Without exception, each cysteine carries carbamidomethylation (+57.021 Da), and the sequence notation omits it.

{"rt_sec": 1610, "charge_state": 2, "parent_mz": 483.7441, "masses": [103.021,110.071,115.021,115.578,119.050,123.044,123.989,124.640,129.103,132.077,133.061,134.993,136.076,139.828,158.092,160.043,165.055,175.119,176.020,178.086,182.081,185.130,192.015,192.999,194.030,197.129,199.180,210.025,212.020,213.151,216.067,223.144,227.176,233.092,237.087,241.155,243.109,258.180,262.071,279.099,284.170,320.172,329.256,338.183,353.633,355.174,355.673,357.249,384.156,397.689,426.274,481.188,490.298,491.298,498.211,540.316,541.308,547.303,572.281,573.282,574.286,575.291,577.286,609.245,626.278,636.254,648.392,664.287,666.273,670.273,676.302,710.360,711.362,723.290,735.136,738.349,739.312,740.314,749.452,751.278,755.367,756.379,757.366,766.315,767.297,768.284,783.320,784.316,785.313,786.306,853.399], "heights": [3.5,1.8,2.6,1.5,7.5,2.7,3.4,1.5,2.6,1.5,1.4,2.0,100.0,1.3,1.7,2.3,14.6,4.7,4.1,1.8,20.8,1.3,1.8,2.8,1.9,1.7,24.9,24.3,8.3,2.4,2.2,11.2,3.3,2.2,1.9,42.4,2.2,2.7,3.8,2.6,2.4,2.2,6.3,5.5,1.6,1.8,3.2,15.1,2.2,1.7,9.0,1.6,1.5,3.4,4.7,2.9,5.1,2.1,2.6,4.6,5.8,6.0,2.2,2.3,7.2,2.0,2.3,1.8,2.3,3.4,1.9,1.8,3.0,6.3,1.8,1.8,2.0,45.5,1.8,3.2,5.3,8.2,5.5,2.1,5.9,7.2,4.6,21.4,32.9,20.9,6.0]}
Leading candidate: LINQCYR [very high]
Mods: only the fixed ones
Matched intensity: 34%
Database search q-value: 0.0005
Precursor neutral mass: 965.474 Da
Fragment ions:
m/z 175.12: y1
m/z 338.18: y2
m/z 498.21: y3
m/z 626.28: y4
m/z 740.31: y5
m/z 853.40: y6
m/z 227.18: b2
m/z 158.09: y1-NH3
m/z 320.17: y2-H2O
m/z 481.19: y3-NH3
m/z 609.25: y4-NH3
m/z 723.29: y5-NH3
m/z 199.18: a2
m/z 136.08: imm Y

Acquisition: Proteins were digested with trypsin.